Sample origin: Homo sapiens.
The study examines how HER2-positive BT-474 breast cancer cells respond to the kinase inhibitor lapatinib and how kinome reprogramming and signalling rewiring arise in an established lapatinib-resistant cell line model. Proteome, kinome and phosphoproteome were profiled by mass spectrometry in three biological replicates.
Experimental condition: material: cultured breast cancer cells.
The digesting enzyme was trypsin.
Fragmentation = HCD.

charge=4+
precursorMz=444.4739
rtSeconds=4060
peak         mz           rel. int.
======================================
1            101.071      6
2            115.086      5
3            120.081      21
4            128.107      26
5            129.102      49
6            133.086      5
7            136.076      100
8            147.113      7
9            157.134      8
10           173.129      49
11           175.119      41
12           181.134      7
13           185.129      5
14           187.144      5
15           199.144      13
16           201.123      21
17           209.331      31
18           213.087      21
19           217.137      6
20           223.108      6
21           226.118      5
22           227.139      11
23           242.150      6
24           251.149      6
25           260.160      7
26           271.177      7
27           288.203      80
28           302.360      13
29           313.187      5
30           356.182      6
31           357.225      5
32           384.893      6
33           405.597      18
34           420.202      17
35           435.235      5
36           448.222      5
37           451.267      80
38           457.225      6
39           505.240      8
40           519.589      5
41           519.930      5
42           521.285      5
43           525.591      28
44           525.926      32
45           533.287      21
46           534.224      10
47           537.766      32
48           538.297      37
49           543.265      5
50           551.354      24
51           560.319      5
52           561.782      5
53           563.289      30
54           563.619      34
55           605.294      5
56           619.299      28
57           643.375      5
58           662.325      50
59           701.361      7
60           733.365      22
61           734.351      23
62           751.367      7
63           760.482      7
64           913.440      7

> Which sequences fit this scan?
- SLRFDDKPDYSYLR: near certain, 99%

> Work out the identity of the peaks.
[(175.119, "y1"), (288.203, "y2"), (451.267, "y3"), (538.297, "y4"), (701.361, "y5"), (913.440, "y7"), (457.225, "y7²⁺"), (525.591, "y12³⁺"), (563.289, "y13³⁺"), (201.123, "b2"), (357.225, "b3"), (734.351, "b6"), (537.766, "b9²⁺"), (619.299, "b10²⁺"), (271.177, "y2-NH3"), (448.222, "y7-H2O²⁺"), (173.129, "a2"), (213.087, "int. PD"), (120.081, "Imm-F"), (136.076, "Imm-Y"), (525.926, "y12³⁺ iso1"), (563.619, "y13³⁺ iso1")]

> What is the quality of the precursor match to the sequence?
Calculated m/z 444.4744 implies an error of -1.2 ppm.